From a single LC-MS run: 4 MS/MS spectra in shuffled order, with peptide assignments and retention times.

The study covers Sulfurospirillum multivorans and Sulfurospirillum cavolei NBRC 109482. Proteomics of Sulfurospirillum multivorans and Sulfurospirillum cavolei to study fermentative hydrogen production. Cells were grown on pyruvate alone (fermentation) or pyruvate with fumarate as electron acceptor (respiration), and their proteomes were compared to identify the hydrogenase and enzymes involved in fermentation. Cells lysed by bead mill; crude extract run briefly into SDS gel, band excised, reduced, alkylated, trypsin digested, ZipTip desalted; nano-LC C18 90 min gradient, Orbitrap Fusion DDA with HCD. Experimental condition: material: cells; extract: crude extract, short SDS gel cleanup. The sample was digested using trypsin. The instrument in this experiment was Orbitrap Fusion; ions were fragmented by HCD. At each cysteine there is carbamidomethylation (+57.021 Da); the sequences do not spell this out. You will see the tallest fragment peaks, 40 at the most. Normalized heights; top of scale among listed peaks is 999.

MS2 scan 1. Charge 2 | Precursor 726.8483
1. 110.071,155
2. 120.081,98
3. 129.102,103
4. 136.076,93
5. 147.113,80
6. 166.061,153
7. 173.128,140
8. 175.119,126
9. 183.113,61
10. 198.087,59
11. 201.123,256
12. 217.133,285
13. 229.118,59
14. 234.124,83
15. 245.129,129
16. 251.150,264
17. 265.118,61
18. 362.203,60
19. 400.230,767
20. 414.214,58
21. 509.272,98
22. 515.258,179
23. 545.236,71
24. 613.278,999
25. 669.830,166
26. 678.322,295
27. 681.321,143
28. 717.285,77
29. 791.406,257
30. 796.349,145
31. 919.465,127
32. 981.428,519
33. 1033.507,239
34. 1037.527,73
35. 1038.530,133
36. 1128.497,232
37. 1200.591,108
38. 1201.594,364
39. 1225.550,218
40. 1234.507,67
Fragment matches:
| m/z | ion |
|---|---|
| 120.081 | Imm-F |
| 136.076 | Imm-Y |
| 175.119 | y1+ |
| 198.087 | b3-H2O+ |
| 400.230 | y3+ |
| 515.258 | y4+ |
| 678.322 | y5+ |
| 791.406 | y6+ |
| 919.465 | y7+ |
| 1033.507 | y8+ |
First choice: GSAGFNQLYDPQR
Assignment confidence: very strong
Probable second peptide in the scan: EVPFGQDGDFSQK/2 at m/z 727.33, with y1+ 147.113, b2+ 229.118, y3+ 362.203, y4+ 509.272, y6+ 681.321, y7+ 796.349, y9+ 981.428, y10+ 1128.497, y11+ 1225.550
RT (min): 43.9

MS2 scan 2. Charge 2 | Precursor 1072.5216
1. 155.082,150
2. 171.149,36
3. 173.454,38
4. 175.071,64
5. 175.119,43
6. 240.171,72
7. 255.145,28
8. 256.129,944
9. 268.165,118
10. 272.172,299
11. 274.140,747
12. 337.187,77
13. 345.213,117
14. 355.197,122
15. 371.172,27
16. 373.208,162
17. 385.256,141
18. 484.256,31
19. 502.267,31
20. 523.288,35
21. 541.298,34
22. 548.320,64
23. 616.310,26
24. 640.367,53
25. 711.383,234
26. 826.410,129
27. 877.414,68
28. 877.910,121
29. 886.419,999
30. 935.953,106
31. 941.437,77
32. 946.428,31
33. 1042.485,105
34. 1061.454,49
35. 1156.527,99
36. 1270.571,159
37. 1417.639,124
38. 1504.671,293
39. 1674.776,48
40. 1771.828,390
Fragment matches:
| m/z | ion |
|---|---|
| 155.082 | int PG |
| 175.071 | b2+ |
| 175.119 | y1+ |
| 255.145 | y2-NH3+ |
| 256.129 | b3-H2O+ |
| 268.165 | int PGI |
| 272.172 | y2+ |
| 274.140 | b3+ |
| 345.213 | a4+ |
| 355.197 | b4-H2O+ |
| 373.208 | b4+ |
| 385.256 | y3+ |
| 502.267 | int PGISF |
| 548.320 | y4+ |
| 616.310 | int PGISFN |
| 640.367 | b7+ |
| 711.383 | y5+ |
| 826.410 | y6+ |
| 877.414 | y15-H2O++ |
| 877.910 | y15-NH3++ |
| 886.419 | y15++ |
| 935.953 | y16++ |
| 941.437 | y7+ |
| 1042.485 | y8+ |
| 1156.527 | y9+ |
| 1270.571 | y10+ |
| 1417.639 | y11+ |
| 1504.671 | y12+ |
| 1674.776 | y14+ |
| 1771.828 | y15+ |
First choice: SSVVPGISFNNTDDYYLPR
Assignment confidence: very strong
RT (min): 69.7

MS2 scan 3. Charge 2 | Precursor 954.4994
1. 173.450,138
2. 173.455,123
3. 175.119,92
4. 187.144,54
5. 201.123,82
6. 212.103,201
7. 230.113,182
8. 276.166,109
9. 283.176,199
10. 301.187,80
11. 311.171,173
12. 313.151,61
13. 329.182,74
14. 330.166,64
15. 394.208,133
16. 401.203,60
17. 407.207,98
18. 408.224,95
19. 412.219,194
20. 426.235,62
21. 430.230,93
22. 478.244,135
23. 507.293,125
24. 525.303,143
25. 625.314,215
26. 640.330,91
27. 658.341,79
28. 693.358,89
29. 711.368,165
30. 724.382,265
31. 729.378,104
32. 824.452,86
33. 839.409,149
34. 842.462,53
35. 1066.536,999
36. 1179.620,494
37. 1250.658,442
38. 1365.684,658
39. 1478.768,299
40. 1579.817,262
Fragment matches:
| m/z | ion |
|---|---|
| 175.119 | y1+ |
| 201.123 | int TV |
| 212.103 | b3-H2O+ |
| 230.113 | b3+ |
| 276.166 | y2+ |
| 301.187 | a4+ |
| 311.171 | b4-H2O+ |
| 329.182 | b4+ |
| 330.166 | int TLD |
| 401.203 | int TLDA |
| 407.207 | y3+ |
| 412.219 | b5-H2O+ |
| 430.230 | b5+ |
| 478.244 | y4+ |
| 525.303 | b6-H2O+ |
| 625.314 | y5+ |
| 640.330 | b7-H2O+ |
| 658.341 | b7+ |
| 711.368 | b8-H2O+ |
| 724.382 | y6+ |
| 729.378 | b8+ |
| 824.452 | b9-H2O+ |
| 839.409 | y7+ |
| 842.462 | b9+ |
| 1066.536 | y9+ |
| 1179.620 | y10+ |
| 1250.658 | y11+ |
| 1365.684 | y12+ |
| 1478.768 | y13+ |
| 1579.817 | y14+ |
First choice: AGTVTLDAILNDVFAMTR
Assignment confidence: very strong
RT (min): 104.6

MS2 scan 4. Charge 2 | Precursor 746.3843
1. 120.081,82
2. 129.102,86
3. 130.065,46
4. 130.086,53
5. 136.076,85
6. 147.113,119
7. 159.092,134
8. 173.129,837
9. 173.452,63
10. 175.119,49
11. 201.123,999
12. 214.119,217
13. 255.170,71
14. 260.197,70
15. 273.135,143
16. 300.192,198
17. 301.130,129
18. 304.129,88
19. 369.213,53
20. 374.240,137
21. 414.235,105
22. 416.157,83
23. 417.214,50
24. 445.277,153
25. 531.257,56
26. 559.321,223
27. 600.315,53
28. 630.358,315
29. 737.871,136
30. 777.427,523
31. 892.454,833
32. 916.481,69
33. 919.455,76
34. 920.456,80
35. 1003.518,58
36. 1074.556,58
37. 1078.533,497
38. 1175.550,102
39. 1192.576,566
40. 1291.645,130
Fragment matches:
| m/z | ion |
|---|---|
| 120.081 | Imm-F |
| 129.102 | y1-H2O+ |
| 130.086 | y1-NH3+ |
| 147.113 | y1+ |
| 159.092 | Imm-W |
| 173.129 | a2+ |
| 201.123 | b2+ |
| 214.119 | int VN |
| 260.197 | y2+ |
| 273.135 | int NW-CO |
| 300.192 | b3+ |
| 301.130 | int NW |
| 374.240 | y3+ |
| 414.235 | b4+ |
| 416.157 | int NWD |
| 445.277 | y4+ |
| 531.257 | y9-NH3++ |
| 559.321 | y5+ |
| 600.315 | b5+ |
| 630.358 | y6+ |
| 737.871 | p-NH3++ |
| 777.427 | y7+ |
| 892.454 | y8+ |
| 1078.533 | y9+ |
| 1175.550 | y10-NH3+ |
| 1192.576 | y10+ |
| 1291.645 | y11+ |
First choice: SLVNWDFANANLK
Assignment confidence: very strong
RT (min): 65.8